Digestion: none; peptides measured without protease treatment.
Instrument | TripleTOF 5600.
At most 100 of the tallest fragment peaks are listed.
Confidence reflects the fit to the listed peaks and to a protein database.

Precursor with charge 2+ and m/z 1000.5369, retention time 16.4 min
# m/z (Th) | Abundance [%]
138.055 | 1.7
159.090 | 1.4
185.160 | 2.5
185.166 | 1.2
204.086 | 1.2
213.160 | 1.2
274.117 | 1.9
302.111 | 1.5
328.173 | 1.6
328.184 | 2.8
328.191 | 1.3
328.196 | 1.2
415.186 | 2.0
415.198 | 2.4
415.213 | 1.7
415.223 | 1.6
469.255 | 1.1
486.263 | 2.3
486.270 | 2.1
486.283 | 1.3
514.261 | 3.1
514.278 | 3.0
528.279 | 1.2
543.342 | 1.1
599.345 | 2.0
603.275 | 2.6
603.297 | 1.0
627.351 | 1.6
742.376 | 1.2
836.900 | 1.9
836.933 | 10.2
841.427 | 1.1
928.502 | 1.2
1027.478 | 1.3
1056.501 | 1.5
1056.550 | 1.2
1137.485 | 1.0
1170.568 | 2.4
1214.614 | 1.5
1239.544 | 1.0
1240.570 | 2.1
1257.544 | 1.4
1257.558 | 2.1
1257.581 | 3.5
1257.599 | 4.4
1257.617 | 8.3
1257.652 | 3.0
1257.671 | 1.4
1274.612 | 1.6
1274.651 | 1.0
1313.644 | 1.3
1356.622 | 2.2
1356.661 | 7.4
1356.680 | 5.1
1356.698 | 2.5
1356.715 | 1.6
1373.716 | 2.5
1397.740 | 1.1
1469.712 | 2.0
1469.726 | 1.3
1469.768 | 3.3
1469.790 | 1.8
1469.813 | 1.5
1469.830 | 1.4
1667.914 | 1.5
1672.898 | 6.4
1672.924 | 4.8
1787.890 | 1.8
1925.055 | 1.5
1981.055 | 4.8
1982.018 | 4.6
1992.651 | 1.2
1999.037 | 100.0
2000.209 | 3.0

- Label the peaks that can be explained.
  159.090 -> immonium W; 185.166 -> a2; 213.160 -> b2; 328.184 -> b3; 415.198 -> int. IDW; 486.270 -> a4; 514.261 -> b4; 528.279 -> y9-H2O++; 603.275 -> y5; 627.351 -> b5; 742.376 -> y6-NH3; 836.933 -> y14++; 841.427 -> y7-NH3; 1056.501 -> y9-NH3; 1170.568 -> y10-NH3; 1257.599 -> y11-NH3; 1274.612 -> y11; 1356.661 -> y12-NH3; 1373.716 -> y12; 1397.740 -> b12; 1469.726 -> y13-NH3; 1667.914 -> b14; 1672.898 -> y14; 1787.890 -> y15; 1925.055 -> b16

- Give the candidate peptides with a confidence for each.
  VIDWLVSNQSVRNRQEG, near certain

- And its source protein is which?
  Pleckstrin (PLEK, P08567), residues 161 to 177.

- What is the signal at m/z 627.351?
  The signal at m/z 627.351 is annotated b5: the first 5 residues (VIDWL), charge 1+.